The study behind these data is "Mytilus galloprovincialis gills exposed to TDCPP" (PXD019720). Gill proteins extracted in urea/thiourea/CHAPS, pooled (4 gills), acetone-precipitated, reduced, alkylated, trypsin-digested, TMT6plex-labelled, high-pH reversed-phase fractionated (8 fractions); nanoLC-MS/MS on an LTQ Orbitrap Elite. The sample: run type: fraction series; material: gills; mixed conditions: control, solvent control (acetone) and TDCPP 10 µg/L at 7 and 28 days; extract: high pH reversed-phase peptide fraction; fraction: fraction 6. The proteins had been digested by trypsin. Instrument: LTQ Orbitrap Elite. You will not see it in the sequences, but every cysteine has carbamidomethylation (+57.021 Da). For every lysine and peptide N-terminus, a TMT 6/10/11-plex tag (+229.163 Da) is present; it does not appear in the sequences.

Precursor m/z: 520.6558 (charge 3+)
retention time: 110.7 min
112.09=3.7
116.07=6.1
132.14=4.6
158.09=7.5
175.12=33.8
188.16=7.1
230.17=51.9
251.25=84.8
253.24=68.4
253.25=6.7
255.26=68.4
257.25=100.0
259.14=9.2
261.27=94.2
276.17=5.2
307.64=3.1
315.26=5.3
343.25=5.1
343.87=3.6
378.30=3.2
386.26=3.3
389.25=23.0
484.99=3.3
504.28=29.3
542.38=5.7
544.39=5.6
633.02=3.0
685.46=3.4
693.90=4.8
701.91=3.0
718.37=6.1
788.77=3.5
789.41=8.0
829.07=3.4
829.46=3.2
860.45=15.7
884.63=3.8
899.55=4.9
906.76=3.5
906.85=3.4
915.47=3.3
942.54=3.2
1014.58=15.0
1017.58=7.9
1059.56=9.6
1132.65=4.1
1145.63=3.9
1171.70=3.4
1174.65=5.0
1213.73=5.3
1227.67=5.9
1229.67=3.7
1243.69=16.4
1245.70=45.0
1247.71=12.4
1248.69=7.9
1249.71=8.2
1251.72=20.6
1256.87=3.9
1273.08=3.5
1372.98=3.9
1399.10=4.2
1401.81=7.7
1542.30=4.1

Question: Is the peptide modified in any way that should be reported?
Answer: No, there is none to report.

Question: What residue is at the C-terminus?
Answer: Arginine [R].

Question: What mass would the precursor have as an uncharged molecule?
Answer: The m/z less the proton mass (1.00728), all multiplied by 3, is 1558.946 Da.

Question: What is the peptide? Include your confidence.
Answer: LKAAVDDLTR
Probability correct: 0.99

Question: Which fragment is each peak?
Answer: y1 at 175.12, y2 at 276.17, y3 at 389.25, y4 at 504.28, y6 at 718.37, y7 at 789.41, y8 at 860.45, b1 at 343.25, b7 at 1171.70, y1-NH3 at 158.09, y2-NH3 at 259.14, a1 at 315.26, imm(R-NH3) at 112.09, cleaved tag at 230.17

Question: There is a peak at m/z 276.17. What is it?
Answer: The signal at m/z 276.17 corresponds to y2, namely the last 2 residues (TR), charge 1+.

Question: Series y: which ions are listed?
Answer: y1, y2, y3, y4, y6, y7 and y8.

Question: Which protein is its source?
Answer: Paramyosin (O96064), residues 184 to 193 (not unique: other genes encoding it, 1).

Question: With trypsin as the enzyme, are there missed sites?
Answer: 1, C-terminal to K2.